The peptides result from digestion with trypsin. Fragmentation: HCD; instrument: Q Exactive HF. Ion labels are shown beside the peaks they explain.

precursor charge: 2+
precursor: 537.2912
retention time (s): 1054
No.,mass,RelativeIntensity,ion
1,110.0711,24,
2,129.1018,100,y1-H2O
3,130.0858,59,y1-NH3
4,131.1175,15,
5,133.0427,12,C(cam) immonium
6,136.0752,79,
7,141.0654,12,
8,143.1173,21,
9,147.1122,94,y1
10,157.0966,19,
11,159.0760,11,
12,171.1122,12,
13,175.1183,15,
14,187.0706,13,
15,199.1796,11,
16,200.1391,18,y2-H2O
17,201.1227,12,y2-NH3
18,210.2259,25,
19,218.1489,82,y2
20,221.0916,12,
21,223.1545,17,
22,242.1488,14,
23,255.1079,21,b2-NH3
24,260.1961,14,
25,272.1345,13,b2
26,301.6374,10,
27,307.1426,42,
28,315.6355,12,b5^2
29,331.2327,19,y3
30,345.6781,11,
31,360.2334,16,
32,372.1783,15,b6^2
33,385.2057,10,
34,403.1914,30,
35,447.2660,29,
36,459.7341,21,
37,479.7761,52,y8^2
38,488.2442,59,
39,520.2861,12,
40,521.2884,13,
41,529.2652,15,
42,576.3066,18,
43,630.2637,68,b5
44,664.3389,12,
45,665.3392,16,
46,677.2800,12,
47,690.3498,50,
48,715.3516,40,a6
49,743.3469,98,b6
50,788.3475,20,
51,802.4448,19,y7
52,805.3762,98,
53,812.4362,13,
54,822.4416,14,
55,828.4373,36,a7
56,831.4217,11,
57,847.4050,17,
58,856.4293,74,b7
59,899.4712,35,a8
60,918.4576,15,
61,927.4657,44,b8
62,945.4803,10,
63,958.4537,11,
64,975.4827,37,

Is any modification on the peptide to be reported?
Yes, record carbamidomethylation on C5.

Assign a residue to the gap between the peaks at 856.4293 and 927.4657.
The distance between the peaks is 71.0364, which fits the residue mass of alanine (A), 71.0371.

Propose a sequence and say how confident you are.
DRPTC(cam)ILAK [firm]

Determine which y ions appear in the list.
y1, y2, y3, y7 and y8.

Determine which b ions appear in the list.
b2, b5, b6, b7 and b8.

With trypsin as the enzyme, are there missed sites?
No.

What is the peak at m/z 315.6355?
The signal at m/z 315.6355 corresponds to b5^2, namely the first 5 residues (DRPTC), charge 2+.